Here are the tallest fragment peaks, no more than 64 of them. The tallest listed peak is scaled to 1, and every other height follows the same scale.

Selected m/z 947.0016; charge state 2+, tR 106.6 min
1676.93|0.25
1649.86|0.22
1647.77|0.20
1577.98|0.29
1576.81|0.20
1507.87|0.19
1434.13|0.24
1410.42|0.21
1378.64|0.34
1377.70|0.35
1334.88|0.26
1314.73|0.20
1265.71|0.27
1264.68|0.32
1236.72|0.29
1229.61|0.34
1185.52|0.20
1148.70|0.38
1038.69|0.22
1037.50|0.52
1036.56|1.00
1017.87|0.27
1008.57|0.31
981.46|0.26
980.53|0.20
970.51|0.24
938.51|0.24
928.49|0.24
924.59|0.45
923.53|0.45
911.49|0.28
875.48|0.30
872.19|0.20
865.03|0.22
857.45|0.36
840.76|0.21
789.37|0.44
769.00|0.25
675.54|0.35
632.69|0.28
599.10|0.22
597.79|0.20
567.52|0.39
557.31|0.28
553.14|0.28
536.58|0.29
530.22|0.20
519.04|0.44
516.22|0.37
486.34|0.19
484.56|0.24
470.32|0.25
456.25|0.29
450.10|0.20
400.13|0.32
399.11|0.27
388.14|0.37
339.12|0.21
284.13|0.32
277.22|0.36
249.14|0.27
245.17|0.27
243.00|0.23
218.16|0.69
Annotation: 218.16 y2; 388.14 y4; 516.22 y5; 857.45 y8; 970.51 y9; 284.13 b2; 399.11 b3; 675.54 b5; 923.53 b7; 1036.56 b8; 519.04 b8++; 567.52 b9++; 1264.68 b10; 1377.70 b11; 1576.81 b13; 1037.50 b8 iso1; 1265.71 b10 iso1; 1378.64 b11 iso1
Top candidate: [Formyl]-RVDFETFLPMLQAVAK
How sure: 55%
Observed mass: 1891.989 Da

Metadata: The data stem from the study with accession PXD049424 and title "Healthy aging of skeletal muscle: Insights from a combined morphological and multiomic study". Sample organism: Homo sapiens. Sample details: material: skeletal muscle biopsy; clinical group: healthy (no neuromuscular disorder); extract: whole tissue protein lysate, tryptic digest. Protease: trypsin. Fragmentation: HCD; instrument: Orbitrap Fusion Lumos. Expect fragment mass errors of up to 0.5 m/z.